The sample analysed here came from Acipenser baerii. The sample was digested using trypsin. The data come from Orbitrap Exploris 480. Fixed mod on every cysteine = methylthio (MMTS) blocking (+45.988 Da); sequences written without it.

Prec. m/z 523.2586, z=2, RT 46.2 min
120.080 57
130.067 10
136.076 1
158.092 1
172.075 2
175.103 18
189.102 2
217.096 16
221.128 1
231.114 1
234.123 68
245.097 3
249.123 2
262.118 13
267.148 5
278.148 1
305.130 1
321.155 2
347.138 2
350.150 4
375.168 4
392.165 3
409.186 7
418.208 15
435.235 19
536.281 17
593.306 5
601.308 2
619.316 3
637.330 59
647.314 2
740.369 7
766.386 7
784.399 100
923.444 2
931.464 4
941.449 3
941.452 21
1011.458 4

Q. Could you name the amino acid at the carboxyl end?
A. Residue: arginine (R).

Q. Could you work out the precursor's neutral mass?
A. By the relation M = (m/z − 1.00728) × 2, M is 1044.503 Da.

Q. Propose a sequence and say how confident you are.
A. NFFTTPYR [0.99]

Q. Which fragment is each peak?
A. 784.399 [y6]; 234.123 [a2]; 637.330 [y5]; 120.080 [imm(F)]; 435.235 [y3]; 536.281 [y4]; 418.208 [y3-17]; 262.118 [b2]; 409.186 [b3]; 766.386 [y6-18]; 931.464 [y7]; 619.316 [y5-18]; 249.123 [internal-FT]; 321.155 [y2-17]; 158.092 [y1-17]; 231.114 [internal-FT-18]; 136.076 [imm(Y)]; 221.128 [internal-FT-28]

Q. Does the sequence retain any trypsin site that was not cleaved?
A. No missed sites.